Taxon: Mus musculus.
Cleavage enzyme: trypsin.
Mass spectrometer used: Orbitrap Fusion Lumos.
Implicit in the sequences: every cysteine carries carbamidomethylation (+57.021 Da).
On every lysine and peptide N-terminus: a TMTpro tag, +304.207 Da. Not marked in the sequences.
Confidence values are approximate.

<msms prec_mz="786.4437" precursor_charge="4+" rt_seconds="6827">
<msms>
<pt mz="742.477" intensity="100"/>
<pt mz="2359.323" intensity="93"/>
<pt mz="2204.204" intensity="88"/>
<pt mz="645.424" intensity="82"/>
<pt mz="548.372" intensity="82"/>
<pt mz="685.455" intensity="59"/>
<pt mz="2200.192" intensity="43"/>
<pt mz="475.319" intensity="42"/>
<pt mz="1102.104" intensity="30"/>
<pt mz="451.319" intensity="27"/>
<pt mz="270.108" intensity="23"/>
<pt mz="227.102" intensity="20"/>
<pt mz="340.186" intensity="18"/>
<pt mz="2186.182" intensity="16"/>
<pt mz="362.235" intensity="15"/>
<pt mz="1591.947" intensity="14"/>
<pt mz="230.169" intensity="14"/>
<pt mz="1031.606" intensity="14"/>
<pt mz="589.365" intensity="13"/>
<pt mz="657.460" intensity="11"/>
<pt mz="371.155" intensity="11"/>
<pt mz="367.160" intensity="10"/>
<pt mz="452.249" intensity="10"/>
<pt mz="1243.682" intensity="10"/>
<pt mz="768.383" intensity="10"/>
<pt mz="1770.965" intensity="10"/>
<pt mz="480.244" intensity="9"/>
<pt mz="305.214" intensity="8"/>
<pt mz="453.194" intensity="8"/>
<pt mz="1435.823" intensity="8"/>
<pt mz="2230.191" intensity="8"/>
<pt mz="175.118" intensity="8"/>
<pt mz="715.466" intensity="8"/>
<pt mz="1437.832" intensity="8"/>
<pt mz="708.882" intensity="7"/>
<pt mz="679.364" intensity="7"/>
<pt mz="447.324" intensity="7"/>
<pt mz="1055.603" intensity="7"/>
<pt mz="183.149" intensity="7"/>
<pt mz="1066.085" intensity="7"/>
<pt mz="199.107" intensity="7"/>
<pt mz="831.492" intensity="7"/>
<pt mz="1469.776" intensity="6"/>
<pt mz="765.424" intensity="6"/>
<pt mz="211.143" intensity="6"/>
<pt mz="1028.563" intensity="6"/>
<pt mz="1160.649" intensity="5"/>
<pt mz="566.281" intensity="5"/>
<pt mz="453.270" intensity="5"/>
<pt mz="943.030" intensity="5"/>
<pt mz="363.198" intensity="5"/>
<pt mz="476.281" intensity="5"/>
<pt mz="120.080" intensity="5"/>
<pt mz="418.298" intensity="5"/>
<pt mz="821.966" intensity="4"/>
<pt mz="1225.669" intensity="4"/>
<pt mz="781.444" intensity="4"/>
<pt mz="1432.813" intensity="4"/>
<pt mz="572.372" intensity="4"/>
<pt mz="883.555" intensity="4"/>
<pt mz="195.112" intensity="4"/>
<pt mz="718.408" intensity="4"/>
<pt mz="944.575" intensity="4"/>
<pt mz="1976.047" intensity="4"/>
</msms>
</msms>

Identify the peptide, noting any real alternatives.
- GIPLPTGDTSPEPELLPGDPLPPPK - almost certain, 99%

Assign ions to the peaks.
mz,ion
183.149,int IP-CO
195.112,int PP
199.107,int PT
211.143,int IP
227.102,int PE
270.108,int PGD
305.214,tag ion
340.186,int PEL
362.235,b1
367.160,int PGDP
371.155,int PTGD
447.324,a2
451.319,y1
453.194,int PEPE
453.270,int PELL
475.319,b2
480.244,int PGDPL
548.372,y2
566.281,int PEPEL
572.372,b3
645.424,y3
657.460,a4
679.364,int PEPELL
685.455,b4
742.477,y4
883.555,b6
1055.603,b8
1225.669,b10-H2O
1243.682,b10
1469.776,b12

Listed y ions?
y1, y2, y3 and y4.

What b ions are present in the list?
b1, b2, b3, b4, b6, b8, b10 and b12.

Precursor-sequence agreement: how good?
Calc. m/z 786.4437, error -0.1 ppm.